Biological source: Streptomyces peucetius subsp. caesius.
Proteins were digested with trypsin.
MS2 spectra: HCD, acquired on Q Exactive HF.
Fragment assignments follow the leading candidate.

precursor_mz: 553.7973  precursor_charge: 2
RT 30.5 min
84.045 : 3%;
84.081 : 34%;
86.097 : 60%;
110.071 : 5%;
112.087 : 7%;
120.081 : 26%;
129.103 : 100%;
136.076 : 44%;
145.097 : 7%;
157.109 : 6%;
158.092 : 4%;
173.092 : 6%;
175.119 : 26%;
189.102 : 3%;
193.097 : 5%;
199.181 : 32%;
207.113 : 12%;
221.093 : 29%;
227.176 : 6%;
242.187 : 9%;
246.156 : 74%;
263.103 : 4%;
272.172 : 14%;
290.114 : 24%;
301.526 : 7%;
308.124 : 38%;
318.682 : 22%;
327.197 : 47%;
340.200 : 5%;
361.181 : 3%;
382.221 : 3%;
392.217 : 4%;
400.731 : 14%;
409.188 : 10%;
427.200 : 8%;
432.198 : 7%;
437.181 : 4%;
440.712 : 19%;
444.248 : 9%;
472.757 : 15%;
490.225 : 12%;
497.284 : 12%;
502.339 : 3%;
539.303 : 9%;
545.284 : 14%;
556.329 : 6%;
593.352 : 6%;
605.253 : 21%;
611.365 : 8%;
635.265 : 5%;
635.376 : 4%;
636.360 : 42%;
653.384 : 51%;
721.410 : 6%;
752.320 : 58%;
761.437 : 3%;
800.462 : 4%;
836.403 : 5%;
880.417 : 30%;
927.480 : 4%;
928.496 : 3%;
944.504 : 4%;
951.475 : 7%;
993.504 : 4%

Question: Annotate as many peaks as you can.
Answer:
imm(E-H2O) 84.045
imm(K-NH3) 84.081
imm(L/I) 86.097
imm(R-NH3) 112.087
imm(F) 120.081
y1-H2O 157.109
y1-NH3 158.092
y1 175.119
a2 199.181
b2 227.176
y2 246.156
y3 361.181
y7-NH3++ 432.198
y7++ 440.712
y4 490.225
b4 502.339
prec-NH3++ 545.284
y5 605.253
y6 752.320
y7 880.417
y8 993.504

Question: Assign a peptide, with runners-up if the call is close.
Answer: ILKFDEDAR
Chance of being right: 99%

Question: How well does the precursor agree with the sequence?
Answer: From the calculated m/z, 553.7957, an error of +3.0 ppm follows.

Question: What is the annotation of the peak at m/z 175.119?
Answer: m/z 175.119: y1, the last residue (R), charge 1+.

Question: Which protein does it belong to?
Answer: Chaperonin GroEL (groL, A0ABY6IDB0), residues 4 to 12.

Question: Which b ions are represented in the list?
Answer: b2 and b4.